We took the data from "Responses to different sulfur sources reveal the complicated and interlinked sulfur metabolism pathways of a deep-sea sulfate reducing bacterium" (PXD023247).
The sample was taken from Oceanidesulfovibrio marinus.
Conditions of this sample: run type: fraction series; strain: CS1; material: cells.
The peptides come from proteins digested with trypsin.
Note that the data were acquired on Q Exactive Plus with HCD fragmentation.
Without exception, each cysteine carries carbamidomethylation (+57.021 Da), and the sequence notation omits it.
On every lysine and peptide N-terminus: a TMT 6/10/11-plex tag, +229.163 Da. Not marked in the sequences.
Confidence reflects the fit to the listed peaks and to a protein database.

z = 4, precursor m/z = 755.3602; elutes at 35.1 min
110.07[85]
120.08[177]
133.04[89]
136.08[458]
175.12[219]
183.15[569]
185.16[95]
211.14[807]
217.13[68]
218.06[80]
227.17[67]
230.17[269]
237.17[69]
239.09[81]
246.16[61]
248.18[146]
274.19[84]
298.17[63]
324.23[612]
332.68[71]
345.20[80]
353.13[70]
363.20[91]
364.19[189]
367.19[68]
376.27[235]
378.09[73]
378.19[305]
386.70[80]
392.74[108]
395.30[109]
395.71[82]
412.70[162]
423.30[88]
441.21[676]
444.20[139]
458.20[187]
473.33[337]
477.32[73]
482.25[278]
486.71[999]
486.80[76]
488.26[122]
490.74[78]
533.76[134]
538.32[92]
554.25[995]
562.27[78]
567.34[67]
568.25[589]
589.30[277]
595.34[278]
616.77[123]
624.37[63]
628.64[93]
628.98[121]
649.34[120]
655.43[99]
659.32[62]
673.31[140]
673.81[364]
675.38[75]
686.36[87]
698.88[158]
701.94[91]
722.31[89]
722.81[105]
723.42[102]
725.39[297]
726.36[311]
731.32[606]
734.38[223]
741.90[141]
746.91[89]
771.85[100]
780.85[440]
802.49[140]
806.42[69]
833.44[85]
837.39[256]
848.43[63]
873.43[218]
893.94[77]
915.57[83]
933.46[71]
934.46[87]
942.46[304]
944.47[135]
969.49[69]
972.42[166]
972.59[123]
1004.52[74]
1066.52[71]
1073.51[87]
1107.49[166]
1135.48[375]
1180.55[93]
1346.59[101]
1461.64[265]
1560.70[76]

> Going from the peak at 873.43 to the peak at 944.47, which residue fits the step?
Here the gap is 71.04, a match for alanine (A) with its residue mass of 71.04.

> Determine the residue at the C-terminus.
That is arginine (R).

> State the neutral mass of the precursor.
3017.412 Da, where the mass equals 4 times (m/z − 1.00728).

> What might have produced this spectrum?
DHLCCGYPLLVN[+0.9840]GSEEAFHTNQAR, secure, 99%

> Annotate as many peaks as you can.
486.71 = b6^2+ | 211.14 = internal PL | 324.23 = internal PLL | 731.32 = y13^2+ | 568.25 = b7^2+ | 183.15 = internal PL-CO | 136.08 = Y immonium | 780.85 = y14^2+ | 1135.48 = b7 | 673.81 = y12^2+ | 726.36 = y6 | 378.19 = b4^2+ | 942.46 = y17^2+ | 482.25 = b2 | 595.34 = b3 | 589.30 = y5 | 230.17 = intact tag | 1461.64 = y13 | 837.39 = y15^2+ | 175.12 = y1 | 873.43 = y7 | 458.20 = b5^2+ | 120.08 = F immonium | 1107.49 = a7 | 972.42 = b6 | 673.31 = b9^2+ | 944.47 = y8 | 616.77 = b8^2+ | 488.26 = y4 | 628.98 = y17^3+ M+1 | 722.81 = y13-NH3^2+ | 1346.59 = y12 | 771.85 = y14-H2O^2+ | 628.64 = y17^3+ | 538.32 = internal PLLVN[+0.9840] | 722.31 = y13-H2O^2+ | 133.04 = C(cam) immonium | 423.30 = internal PLLV | 1073.51 = y9 | 110.07 = H immonium | 345.20 = b1 | 218.06 = internal CG | 893.94 = y16^2+ | 1560.70 = y14 | 378.09 = internal CCG | 933.46 = y17-H2O^2+ | 567.34 = a3 | 227.17 = internal LL | 298.17 = b3^2+ | 246.16 = y2

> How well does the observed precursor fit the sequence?
The error is +5.1 ppm relative to the theoretical m/z of 755.3563.

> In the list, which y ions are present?
y1, y2, y4, y5, y6, y7, y8, y9, y12, y13, y14, y15, y16 and y17.

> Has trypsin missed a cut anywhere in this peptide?
Count: 0.

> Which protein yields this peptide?
FAD-binding oxidoreductase (E8L03_19270, A0ABX6NJS6), residues 963 to 986; it is shared, with other genes numbering 1.